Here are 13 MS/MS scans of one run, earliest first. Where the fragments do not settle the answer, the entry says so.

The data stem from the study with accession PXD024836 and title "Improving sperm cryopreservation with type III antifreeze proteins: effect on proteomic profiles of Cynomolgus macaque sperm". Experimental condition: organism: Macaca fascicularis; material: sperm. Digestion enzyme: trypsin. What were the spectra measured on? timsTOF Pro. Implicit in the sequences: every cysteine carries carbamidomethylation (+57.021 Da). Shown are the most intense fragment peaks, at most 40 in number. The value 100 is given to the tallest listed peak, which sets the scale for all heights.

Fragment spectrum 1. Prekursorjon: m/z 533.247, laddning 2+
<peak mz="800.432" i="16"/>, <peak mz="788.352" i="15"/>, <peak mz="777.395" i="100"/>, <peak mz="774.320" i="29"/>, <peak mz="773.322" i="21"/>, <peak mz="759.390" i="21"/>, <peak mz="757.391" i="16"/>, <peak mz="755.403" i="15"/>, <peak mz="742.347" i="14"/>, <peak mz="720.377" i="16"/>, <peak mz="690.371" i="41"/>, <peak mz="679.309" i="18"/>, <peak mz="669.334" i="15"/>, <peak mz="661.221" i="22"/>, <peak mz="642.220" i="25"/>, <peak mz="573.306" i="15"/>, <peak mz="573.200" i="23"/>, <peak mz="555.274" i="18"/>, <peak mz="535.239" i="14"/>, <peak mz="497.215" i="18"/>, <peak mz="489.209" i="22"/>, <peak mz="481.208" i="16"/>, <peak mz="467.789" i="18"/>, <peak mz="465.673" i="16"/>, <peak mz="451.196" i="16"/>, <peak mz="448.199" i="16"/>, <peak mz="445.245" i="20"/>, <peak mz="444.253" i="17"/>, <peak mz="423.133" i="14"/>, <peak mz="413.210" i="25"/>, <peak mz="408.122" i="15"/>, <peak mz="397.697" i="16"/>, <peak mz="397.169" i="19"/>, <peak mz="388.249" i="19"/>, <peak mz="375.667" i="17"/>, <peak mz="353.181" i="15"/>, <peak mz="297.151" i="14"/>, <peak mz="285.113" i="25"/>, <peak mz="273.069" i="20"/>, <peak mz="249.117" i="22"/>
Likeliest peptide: unidentified

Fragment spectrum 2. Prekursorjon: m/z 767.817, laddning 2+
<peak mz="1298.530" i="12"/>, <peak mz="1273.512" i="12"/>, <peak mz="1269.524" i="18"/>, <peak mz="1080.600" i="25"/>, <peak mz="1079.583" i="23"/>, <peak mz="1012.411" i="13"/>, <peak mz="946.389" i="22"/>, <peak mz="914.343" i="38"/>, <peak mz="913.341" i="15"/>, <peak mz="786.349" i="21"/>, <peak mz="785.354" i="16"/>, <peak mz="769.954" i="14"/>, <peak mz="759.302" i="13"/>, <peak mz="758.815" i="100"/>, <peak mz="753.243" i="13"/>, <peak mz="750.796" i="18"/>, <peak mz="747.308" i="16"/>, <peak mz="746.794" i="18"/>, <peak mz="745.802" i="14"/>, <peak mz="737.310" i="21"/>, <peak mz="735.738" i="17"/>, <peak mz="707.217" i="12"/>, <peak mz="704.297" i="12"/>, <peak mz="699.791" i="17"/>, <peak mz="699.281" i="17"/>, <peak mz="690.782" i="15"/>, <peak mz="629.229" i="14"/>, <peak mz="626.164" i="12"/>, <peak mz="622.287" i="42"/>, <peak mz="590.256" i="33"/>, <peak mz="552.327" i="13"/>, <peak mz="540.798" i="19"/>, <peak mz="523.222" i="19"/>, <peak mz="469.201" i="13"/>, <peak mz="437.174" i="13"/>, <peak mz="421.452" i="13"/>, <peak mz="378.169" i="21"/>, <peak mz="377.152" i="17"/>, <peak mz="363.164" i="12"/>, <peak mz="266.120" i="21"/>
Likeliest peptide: HQEQVYCPDCAK, probability 0.85
PTMs: only the fixed ones
Molecular formula: C63H95N19O22S2
Bond coverage: 6 of 11
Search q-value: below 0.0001
Assignments: b2 = 266.120 | b3-H2O = 377.152 | b4 = 523.222 | y5 = 590.256 | b5 = 622.287 | y11-NH3^2+ = 690.782 | y11^2+ = 699.281 | precursor-H2O^2+ = 758.815 | precursor-NH3^2+ = 759.302 | b6 = 785.354 | y7 = 913.341 | y8 = 1012.411 | y10 = 1269.524

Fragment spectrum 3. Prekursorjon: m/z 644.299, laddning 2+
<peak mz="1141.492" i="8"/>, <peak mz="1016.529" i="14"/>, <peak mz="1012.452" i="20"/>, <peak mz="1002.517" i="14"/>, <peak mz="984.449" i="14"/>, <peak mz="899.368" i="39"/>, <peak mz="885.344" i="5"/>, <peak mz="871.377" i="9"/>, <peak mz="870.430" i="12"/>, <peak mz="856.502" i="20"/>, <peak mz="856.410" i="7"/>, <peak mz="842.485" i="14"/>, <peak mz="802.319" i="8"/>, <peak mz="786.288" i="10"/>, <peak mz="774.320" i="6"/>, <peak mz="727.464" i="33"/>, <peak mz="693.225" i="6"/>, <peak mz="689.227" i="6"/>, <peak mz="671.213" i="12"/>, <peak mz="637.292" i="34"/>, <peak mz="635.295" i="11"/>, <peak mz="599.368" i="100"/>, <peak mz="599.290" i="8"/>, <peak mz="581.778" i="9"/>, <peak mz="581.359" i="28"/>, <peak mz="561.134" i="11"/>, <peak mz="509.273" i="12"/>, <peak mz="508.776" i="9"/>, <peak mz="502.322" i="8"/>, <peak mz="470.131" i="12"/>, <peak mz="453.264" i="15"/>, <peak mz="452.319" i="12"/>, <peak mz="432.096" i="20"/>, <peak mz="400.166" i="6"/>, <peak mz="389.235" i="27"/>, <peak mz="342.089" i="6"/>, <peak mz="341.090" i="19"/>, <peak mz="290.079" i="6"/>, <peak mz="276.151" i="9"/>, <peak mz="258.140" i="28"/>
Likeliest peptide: (-18.01)-ECCEKPLLEK, probability 0.90
PTMs: cyclisation to pyroglutamate on the N-terminus
Molecular formula: C54H90N14O18S2
Bond coverage: 8 of 9
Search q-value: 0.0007
Assignments: y2-H2O = 258.140 | y2 = 276.151 | int(CE) = 290.079 | y3 = 389.235 | b3 = 432.096 | int(KPLL) = 452.319 | int(PLLE) = 453.264 | y4 = 502.322 | y8^2+ = 508.776 | b4 = 561.134 | y5-H2O = 581.359 | y5 = 599.368 | precursor-H2O^2+ = 635.295 | b5-H2O = 671.213 | b5 = 689.227 | y6 = 727.464 | b6 = 786.288 | y7 = 856.502 | a7 = 871.377 | b7 = 899.368 | a8 = 984.449 | b8 = 1012.452 | y8 = 1016.529 | b9 = 1141.492

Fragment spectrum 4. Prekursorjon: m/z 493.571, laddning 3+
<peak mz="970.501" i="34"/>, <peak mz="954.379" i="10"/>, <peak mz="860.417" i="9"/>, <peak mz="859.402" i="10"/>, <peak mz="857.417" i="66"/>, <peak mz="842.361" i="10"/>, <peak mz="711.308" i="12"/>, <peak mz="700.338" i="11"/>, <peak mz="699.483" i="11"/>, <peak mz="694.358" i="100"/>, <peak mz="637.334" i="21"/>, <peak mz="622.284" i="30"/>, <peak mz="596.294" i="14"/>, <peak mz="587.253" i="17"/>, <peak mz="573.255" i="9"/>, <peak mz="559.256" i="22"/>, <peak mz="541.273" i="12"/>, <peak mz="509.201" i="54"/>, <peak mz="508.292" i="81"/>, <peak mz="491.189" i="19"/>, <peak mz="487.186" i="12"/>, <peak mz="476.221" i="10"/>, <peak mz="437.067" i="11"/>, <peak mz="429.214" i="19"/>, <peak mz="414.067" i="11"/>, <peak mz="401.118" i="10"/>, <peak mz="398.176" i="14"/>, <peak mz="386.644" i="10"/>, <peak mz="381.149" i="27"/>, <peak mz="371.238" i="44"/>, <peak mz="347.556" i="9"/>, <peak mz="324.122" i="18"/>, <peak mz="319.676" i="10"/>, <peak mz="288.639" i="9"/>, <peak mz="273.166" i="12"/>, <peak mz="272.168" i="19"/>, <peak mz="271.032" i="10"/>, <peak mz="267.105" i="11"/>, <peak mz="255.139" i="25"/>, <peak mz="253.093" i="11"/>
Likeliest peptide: N(+0.98)HQQIYGEHVPR, probability 0.95
PTMs: deamidation on N1
Molecular formula: C64H95N21O20
Bond coverage: 9 of 11
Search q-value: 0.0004
Assignments: b2 = 253.093 | y2-NH3 = 255.139 | int(EH) = 267.105 | y2 = 272.168 | y3 = 371.238 | b3 = 381.149 | y7^2+ = 429.214 | int(YGEH) = 487.186 | b4-H2O = 491.189 | y4 = 508.292 | b4 = 509.201 | y9-NH3^2+ = 541.273 | b5 = 622.284 | y5 = 637.334 | y6 = 694.358 | b7 = 842.361 | y7 = 857.417 | b8-NH3 = 954.379 | y8 = 970.501

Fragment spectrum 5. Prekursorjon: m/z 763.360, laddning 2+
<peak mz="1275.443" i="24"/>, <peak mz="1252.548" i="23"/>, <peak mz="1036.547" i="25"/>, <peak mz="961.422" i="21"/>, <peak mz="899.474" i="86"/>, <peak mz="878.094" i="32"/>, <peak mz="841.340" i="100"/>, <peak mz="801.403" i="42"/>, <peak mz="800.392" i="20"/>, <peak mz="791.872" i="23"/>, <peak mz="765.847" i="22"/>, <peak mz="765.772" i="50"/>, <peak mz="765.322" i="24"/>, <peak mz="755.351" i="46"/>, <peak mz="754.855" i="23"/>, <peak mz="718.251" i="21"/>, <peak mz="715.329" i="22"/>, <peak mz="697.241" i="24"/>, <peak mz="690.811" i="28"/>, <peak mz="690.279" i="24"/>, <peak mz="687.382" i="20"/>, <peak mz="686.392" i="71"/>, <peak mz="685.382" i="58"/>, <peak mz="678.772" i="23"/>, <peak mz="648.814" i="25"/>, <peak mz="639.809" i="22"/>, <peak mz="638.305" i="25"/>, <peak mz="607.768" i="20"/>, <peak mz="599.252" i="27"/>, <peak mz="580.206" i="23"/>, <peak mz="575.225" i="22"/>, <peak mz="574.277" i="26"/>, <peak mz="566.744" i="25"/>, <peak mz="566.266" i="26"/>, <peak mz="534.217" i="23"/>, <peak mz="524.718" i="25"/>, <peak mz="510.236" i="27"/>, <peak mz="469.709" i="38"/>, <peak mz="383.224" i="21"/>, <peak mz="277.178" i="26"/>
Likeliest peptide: TMEQHVDPEALQK, probability 0.45
Assignments: b8^2+ = 469.709 | b9^2+ = 534.217 | y10-NH3^2+ = 574.277 | y11-H2O^2+ = 638.305 | y6 = 685.382 | precursor-NH3^2+ = 754.855 | y7 = 800.392 | b7 = 841.340 | y8 = 899.474 | y9 = 1036.547

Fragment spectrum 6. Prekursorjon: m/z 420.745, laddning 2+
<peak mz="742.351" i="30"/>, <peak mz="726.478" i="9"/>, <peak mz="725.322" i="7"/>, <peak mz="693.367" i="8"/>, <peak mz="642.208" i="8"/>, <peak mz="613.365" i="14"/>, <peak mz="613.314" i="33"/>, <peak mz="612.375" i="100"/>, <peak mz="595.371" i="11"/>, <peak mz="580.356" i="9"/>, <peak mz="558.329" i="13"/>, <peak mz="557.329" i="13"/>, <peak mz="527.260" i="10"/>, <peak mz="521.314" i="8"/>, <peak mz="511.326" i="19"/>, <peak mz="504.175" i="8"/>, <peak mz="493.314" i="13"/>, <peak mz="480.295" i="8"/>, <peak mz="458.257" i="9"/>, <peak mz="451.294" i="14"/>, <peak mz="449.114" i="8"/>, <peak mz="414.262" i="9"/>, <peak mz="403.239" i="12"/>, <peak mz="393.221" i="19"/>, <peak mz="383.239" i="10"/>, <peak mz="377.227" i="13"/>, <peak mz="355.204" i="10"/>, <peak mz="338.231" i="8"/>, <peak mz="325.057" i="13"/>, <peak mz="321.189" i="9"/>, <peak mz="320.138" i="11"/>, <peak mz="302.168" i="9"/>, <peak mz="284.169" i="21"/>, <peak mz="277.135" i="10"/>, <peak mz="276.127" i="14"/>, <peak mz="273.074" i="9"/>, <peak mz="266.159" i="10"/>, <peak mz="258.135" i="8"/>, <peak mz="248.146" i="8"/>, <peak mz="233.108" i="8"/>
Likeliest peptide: DLTKVHK, probability 0.95
PTMs: none
Molecular formula: C37H65N11O11
Bond coverage: 4 of 6
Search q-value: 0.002
Assignments: y2-H2O = 266.159 | y2 = 284.169 | a3 = 302.168 | y3 = 383.239 | b4 = 458.257 | y4 = 511.326 | b5 = 557.329 | y5 = 612.375

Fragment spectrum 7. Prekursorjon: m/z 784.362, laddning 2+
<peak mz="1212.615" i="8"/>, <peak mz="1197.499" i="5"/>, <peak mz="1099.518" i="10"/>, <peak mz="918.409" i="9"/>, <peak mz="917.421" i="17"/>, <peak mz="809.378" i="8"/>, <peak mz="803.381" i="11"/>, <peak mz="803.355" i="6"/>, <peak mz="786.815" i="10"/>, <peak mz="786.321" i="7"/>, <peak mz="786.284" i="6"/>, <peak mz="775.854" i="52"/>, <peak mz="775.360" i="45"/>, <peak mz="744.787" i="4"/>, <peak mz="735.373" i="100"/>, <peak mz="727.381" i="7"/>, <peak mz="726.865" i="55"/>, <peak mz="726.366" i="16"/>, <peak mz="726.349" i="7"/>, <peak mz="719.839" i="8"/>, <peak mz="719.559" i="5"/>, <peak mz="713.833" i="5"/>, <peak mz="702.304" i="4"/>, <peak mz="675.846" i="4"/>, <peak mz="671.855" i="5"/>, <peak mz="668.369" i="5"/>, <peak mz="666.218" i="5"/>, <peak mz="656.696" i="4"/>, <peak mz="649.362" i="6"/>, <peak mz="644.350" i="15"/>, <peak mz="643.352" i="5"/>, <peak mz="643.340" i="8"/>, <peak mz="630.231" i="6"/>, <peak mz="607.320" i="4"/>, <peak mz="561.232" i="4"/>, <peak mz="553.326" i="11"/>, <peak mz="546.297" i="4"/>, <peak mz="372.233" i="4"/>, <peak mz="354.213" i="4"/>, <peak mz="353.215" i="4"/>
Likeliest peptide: EKLS(+79.97)INCPSQGVR, probability 0.95
PTMs: phosphorylation on S4
Molecular formula: C61H107N20O24PS
Bond coverage: 6 of 12
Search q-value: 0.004
Assignments: b3-H2O = 353.215 | y5 = 546.297 | b5-H3PO4 = 553.326 | y6 = 643.352 | y12^2+ = 719.839 | precursor-H3PO4^2+ = 735.373 | precursor-H2O^2+ = 775.360 | precursor-NH3^2+ = 775.854 | y7 = 803.381 | y8 = 917.421 | y10-H3PO4 = 1099.518 | y10 = 1197.499 | y11-H3PO4 = 1212.615

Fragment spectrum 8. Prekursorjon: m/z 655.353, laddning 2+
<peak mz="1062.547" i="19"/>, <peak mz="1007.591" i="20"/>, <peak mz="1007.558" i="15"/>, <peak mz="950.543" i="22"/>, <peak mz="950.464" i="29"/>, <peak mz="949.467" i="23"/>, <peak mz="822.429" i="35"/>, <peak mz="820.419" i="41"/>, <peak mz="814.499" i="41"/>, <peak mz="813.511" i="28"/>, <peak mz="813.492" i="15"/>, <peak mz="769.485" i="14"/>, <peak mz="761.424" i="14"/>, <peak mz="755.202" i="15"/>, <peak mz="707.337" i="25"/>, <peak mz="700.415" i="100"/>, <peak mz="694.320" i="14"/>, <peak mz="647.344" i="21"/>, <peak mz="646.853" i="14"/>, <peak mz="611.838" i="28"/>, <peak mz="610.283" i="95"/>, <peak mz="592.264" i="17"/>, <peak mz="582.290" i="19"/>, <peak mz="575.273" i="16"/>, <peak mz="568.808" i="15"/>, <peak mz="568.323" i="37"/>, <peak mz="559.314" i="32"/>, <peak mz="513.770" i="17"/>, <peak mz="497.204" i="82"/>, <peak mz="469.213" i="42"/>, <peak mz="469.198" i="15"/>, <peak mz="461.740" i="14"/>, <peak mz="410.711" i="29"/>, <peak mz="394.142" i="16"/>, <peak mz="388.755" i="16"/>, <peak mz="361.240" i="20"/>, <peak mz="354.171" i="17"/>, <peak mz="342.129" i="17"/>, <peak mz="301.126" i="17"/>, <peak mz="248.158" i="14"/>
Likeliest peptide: SSQGHLPIELTK, probability 0.99
PTMs: none
Molecular formula: C57H96N16O19
Bond coverage: 11 of 11
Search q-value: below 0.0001
Assignments: y2 = 248.158 | b7^2+ = 354.171 | y3 = 361.240 | b8^2+ = 410.711 | a5 = 469.213 | b5 = 497.204 | y10-H2O^2+ = 559.314 | y10^2+ = 568.323 | b11^2+ = 582.290 | b6 = 610.283 | y11^2+ = 611.838 | precursor-NH3^2+ = 646.853 | y6 = 700.415 | b7 = 707.337 | y7 = 813.511 | b8 = 820.419 | b9 = 949.467 | y8 = 950.543 | y9 = 1007.591 | b10 = 1062.547

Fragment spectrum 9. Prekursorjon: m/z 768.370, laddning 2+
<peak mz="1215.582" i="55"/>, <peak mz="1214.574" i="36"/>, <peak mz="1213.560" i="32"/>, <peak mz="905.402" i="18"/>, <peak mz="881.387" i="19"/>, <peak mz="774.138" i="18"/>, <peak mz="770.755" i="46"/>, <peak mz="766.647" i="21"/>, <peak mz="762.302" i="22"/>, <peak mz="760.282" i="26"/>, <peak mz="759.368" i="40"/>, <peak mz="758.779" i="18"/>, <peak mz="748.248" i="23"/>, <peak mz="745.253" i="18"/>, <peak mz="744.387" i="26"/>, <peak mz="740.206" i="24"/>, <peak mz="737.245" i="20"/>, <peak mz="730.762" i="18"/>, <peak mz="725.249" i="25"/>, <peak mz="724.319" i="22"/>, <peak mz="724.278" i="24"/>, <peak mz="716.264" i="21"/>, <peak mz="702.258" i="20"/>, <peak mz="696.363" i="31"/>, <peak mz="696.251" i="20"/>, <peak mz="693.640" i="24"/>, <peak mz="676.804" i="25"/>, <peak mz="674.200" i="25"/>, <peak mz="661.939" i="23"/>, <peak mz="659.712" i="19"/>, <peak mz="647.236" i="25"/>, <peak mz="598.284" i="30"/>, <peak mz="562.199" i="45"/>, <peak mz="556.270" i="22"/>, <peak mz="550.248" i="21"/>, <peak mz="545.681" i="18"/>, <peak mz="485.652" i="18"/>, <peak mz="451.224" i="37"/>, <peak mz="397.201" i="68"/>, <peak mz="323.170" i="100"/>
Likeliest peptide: none found

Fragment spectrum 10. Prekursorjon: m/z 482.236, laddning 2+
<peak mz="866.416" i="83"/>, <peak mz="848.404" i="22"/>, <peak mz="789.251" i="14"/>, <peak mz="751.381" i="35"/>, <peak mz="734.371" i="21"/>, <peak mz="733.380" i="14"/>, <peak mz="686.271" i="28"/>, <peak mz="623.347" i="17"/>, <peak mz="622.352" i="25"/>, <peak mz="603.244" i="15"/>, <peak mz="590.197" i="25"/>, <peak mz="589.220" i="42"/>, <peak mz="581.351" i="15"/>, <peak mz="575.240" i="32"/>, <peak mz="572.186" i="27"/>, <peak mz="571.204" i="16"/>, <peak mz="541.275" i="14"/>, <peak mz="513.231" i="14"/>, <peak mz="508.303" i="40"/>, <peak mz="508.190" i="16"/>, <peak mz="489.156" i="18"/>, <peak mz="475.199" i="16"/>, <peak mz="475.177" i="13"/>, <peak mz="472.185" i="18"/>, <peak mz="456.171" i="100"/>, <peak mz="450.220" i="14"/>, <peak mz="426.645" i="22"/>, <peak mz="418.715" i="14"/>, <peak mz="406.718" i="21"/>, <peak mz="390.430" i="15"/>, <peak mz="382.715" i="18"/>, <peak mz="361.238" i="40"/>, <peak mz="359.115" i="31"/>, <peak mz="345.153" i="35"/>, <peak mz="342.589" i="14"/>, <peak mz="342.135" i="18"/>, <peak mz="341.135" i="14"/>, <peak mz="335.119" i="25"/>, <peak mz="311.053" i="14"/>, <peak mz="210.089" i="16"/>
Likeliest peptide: PDENFTLK, probability 0.95
PTMs: none
Molecular formula: C43H66N10O15
Bond coverage: 5 of 7
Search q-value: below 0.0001
Assignments: b3 = 342.135 | int(DEN) = 359.115 | y3 = 361.238 | b4 = 456.171 | y4 = 508.303 | a5 = 575.240 | b5 = 603.244 | y5 = 622.352 | b6-H2O = 686.271 | y6-H2O = 733.380 | y6-NH3 = 734.371 | y6 = 751.381 | y7-H2O = 848.404 | y7 = 866.416

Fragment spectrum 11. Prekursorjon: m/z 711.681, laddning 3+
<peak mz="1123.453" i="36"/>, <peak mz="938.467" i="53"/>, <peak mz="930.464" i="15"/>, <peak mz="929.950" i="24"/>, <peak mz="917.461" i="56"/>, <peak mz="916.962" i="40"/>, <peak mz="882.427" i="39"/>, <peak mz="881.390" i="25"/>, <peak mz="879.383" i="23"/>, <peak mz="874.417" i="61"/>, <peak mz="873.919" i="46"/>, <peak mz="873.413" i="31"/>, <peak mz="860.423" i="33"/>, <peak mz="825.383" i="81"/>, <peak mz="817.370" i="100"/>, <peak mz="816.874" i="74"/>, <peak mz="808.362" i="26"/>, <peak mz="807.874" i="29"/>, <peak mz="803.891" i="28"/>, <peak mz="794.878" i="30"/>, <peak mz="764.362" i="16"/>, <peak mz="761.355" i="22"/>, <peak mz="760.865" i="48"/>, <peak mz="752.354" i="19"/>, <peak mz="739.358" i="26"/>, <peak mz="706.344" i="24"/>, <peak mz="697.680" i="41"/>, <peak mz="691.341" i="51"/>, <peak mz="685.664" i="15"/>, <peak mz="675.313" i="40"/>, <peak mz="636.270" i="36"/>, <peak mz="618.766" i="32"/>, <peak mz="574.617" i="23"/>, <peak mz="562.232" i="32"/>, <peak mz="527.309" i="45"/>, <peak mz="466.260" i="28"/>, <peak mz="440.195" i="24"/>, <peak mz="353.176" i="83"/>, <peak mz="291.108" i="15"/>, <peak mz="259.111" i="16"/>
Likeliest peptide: EQLIEK(+43.01)LIEDDKNSQCK, probability 0.90
PTMs: carbamylation on K6
Molecular formula: C88H149N25O34S
Bond coverage: 9 of 16
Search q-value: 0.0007
Assignments: b3-H2O = 353.176 | y7^2+ = 440.195 | b4-H2O = 466.260 | int(LIEK(+43.01)) = 527.309 | y9^2+ = 562.232 | y10^2+ = 618.766 | y5 = 636.270 | y11^2+ = 675.313 | y12-NH3^2+ = 752.354 | y12^2+ = 760.865 | y6 = 764.362 | y13-NH3^2+ = 816.874 | y13-NH3^2+ iso1 = 817.370 | y13^2+ = 825.383 | y14-NH3^2+ = 873.413 | y14-NH3^2+ iso1 = 873.919 | y14-NH3^2+ iso2 = 874.417 | y7 = 879.383 | y15-NH3^2+ = 929.950 | y15^2+ = 938.467 | y9 = 1123.453

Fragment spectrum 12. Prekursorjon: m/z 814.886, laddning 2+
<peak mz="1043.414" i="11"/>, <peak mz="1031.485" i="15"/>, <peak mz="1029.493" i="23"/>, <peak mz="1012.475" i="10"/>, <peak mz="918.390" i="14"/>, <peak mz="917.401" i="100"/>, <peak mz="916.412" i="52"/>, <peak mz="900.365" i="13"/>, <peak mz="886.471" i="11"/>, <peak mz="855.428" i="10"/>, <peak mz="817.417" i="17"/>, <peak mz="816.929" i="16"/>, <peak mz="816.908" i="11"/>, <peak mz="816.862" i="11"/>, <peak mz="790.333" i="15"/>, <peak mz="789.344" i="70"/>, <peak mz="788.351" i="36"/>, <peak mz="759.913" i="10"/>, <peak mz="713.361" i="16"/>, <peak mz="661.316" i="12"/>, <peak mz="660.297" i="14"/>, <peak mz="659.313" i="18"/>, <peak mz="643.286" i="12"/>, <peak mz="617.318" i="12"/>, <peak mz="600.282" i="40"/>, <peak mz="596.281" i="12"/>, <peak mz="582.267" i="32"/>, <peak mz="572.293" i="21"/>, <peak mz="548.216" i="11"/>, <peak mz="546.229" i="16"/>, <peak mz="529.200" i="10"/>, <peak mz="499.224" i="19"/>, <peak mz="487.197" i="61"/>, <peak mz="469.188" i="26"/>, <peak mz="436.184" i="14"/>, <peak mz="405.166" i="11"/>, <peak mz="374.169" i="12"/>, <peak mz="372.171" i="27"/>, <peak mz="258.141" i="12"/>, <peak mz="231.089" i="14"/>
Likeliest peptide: EVEELLQEIQCE(-18.01)K, probability 0.65
Assignments: y2 = 258.141 | int(EEL) = 372.171 | b4-H2O = 469.188 | b4 = 487.197 | y4-NH3 = 529.200 | y4 = 546.229 | b5-H2O = 582.267 | b5 = 600.282 | y5 = 659.313 | b6 = 713.361 | y6 = 788.351 | y7 = 916.412 | y8-NH3 = 1012.475 | y8 = 1029.493

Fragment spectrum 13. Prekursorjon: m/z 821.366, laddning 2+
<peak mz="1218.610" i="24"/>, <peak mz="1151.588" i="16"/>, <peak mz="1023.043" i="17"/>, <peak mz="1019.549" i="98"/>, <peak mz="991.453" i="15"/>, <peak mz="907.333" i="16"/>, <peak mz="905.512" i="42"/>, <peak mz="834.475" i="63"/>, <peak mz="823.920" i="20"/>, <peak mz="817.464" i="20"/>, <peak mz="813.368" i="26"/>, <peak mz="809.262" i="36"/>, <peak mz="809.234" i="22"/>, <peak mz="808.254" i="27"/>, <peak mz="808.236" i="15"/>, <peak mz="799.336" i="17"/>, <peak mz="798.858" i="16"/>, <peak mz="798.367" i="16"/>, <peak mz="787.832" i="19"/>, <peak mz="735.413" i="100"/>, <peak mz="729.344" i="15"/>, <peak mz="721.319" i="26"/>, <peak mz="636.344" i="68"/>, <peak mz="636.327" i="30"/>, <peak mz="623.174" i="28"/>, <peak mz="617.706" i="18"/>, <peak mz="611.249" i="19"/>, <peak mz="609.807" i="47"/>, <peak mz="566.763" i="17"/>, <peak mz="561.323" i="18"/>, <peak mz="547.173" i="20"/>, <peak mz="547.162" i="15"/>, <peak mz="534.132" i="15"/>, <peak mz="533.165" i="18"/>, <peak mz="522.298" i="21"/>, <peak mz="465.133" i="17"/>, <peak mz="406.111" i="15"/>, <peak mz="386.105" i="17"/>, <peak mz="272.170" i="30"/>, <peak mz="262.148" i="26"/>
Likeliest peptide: SDECMNAVVNFLSR, probability 0.99
PTMs: only the fixed ones
Molecular formula: C67H108N20O24S2
Bond coverage: 7 of 13
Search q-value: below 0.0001
Assignments: y2 = 262.148 | y4 = 522.298 | b5 = 623.174 | y5 = 636.344 | y6 = 735.413 | b7 = 808.254 | y7 = 834.475 | y8 = 905.512 | y9 = 1019.549